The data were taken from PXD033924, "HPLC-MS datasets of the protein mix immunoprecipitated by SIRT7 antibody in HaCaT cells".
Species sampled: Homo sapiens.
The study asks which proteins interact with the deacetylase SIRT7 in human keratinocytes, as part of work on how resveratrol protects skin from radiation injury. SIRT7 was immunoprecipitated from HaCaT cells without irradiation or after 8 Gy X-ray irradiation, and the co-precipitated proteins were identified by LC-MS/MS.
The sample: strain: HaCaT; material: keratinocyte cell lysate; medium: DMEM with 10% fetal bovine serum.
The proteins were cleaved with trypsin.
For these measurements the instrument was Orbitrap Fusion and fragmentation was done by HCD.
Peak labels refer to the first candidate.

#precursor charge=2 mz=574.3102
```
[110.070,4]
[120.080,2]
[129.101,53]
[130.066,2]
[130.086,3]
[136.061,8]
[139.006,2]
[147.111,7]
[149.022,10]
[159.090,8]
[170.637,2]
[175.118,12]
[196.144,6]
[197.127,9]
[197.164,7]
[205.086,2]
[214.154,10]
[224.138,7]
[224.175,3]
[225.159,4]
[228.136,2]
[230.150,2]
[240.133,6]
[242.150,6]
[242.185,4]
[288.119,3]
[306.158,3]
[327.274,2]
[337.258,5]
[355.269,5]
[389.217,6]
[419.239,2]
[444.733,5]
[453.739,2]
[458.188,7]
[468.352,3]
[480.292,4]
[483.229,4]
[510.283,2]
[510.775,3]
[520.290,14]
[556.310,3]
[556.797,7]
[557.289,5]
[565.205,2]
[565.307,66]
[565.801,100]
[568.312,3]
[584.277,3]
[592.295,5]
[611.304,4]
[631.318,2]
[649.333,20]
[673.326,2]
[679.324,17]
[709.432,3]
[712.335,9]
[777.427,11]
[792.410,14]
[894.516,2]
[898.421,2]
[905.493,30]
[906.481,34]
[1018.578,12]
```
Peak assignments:
mz,ion
175.118,y1 +R
306.158,y2 +M
419.239,y3 +L
520.290,y4 +T
649.333,y5 +E
777.427,y6 +K
389.217,y6 2+
453.739,y7 2+ +E
510.283,y8 2+ +L
242.150,b2 +QL
631.318,y5-H2O
444.733,y7-H2O 2+
224.138,b2-H2O
611.304,b5-NH3
214.154,a2
565.307,prec-H2O 2+
565.801,prec-NH3 2+
Peptide matches:
1. QLEKETLMR (secure, 99%)
PTMs: none; Elemental formula: C48H86N14O16S; Bonds covered: 8 of 8; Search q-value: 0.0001; Measured neutral mass: 1146.606 Da; Residues the ladder does not order: none
Probable co-eluting peptide: KLLLSATSGEK, charge 2, m/z 573.84; its peaks: y1 147.111, b2 242.185, b3 355.269, b4 468.352, y6 592.295, y7 679.324, y8 792.410, y9 905.493, y10 1018.578